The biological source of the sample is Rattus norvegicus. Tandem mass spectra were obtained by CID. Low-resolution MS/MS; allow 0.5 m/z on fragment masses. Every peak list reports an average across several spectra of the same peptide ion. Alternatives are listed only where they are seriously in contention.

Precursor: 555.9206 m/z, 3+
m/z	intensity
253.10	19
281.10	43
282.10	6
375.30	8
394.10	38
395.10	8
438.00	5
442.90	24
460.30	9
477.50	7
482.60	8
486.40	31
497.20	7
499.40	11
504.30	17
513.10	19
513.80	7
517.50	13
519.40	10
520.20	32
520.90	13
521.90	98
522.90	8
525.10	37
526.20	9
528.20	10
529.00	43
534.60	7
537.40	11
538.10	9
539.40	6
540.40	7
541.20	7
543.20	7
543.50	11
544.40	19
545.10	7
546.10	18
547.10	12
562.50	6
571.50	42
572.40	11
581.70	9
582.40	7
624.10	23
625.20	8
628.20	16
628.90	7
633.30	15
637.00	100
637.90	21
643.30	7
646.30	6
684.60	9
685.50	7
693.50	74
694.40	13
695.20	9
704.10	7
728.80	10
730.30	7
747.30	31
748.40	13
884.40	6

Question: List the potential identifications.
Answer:
* C(+39.99)HLMVASHNEESIR [0.99]

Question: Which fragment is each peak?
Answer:
253.10  a2 or y4²⁺
281.10  b2
394.10  b3
395.10  b3 iso1
442.90  y7²⁺
460.30  b8²⁺ or b12³⁺
486.40  y8²⁺
497.20  a4
504.30  y4
517.50  b9²⁺
521.90  y9²⁺
525.10  b4
526.20  b4 iso1
571.50  y10²⁺
581.70  b10²⁺
624.10  b5
625.20  b5 iso1
633.30  y5
637.00  y11²⁺
646.30  b11²⁺
693.50  y12²⁺
730.30  y6-NH3
747.30  y6
748.40  y6 iso1
884.40  y7

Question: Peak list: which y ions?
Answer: y4, y5, y6, y7, y8, y9, y10, y11 and y12.

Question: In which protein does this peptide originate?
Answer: Hydroxyproline dehydrogenase (Prodh2, Q2V057), residues 353 to 366.

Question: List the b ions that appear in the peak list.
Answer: b2, b3, b4, b5, b9, b10 and b11.